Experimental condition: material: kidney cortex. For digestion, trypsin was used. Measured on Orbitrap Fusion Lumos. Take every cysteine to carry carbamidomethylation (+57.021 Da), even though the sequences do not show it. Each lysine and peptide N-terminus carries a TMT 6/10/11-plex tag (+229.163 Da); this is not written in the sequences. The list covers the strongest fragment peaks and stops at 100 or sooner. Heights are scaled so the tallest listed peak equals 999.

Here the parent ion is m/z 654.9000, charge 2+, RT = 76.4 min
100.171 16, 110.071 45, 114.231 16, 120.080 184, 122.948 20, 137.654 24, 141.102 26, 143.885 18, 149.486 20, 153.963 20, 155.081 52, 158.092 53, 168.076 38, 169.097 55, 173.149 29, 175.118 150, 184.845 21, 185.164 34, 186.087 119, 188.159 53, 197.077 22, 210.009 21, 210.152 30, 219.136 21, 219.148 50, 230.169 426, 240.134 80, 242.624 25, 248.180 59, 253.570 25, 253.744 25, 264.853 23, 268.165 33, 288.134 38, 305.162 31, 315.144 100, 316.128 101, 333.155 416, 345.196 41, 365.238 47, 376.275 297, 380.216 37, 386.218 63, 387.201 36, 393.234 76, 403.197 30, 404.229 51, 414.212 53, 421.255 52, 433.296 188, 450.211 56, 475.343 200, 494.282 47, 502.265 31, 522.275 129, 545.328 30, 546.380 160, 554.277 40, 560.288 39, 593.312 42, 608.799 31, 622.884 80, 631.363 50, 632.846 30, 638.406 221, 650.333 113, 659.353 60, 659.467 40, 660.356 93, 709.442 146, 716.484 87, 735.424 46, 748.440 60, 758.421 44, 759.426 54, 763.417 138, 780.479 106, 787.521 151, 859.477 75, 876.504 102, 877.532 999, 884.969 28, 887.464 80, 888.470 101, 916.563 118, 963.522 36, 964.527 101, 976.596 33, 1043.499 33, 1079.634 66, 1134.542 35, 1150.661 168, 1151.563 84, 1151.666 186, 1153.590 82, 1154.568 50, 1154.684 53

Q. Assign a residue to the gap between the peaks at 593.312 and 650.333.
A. The distance between the peaks is 57.021, which fits the residue mass of glycine (G), 57.021.

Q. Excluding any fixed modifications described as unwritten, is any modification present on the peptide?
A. Modifications to report: none.

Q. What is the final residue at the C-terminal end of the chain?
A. Lysine (K)

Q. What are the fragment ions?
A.
ion	m/z
whole tag	230.169
y1+	376.275
y2+	433.296
y3+	546.380
y6+	787.521
b5+	763.417
b2+	522.275
y7+	916.563
b4+	650.333
b6+	876.504
y5+	716.484
b1+	393.234
a1+	365.238
a2+	494.282
a5+	735.424
b3+	593.312
y4+	659.467

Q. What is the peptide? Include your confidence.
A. YEAGLIGK (high)

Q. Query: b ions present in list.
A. b1, b2, b3, b4, b5 and b6.

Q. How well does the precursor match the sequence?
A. The m/z calculates to 654.9000, so the error is 0.0 ppm.

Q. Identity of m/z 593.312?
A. m/z 593.312 represents b3+, namely the first 3 residues (YEA), charge 1+.

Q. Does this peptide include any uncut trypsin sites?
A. No missed cleavages.